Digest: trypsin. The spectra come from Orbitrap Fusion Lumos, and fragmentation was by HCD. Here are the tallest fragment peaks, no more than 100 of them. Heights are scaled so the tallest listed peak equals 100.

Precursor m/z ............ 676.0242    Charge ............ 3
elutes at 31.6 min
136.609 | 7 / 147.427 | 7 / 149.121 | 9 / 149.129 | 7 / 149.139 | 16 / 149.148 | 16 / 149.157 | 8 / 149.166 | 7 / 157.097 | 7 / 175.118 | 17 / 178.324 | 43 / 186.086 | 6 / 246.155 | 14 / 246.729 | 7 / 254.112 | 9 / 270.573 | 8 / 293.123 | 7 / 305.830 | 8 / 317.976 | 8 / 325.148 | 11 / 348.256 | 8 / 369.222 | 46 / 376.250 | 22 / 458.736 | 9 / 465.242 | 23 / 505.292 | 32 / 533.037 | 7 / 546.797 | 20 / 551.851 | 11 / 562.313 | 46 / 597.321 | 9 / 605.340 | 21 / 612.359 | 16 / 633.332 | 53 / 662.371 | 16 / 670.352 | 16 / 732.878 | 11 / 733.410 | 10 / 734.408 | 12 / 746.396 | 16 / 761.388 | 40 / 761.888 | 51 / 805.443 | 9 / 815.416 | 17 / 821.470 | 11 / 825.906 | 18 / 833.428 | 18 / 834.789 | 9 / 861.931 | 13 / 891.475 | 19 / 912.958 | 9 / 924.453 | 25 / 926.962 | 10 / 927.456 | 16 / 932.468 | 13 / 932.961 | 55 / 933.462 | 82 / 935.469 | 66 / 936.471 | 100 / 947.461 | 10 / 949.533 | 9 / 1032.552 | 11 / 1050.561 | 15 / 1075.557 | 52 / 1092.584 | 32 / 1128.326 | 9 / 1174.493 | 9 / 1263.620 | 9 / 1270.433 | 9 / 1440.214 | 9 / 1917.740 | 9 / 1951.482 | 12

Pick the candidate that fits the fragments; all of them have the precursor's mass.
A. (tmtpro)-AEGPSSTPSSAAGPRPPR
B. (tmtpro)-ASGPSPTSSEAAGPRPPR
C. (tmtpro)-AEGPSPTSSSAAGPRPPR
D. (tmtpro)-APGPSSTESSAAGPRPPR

Select A ((tmtpro)-AEGPSSTPSSAAGPRPPR). Matched fragment ions of the b and y series: 14 for A, 5 for B, 10 for C and 5 for D.

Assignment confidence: high, 99%
Fragment assignments:
mz,ion
175.12,y1
369.22,y3
821.47,y8
1092.58,y11
546.80,y11²⁺
597.32,y12²⁺
732.88,y15²⁺
761.39,y16²⁺
825.91,y17²⁺
376.25,b1
505.29,b2
562.31,b3
746.40,b5
833.43,b6
662.37,y6-NH3
733.41,y7-NH3
891.48,y9-NH3
1075.56,y11-NH3
815.42,b6-H2O
348.26,a1
670.35,precursor-NH3³⁺
761.89,y16²⁺ iso1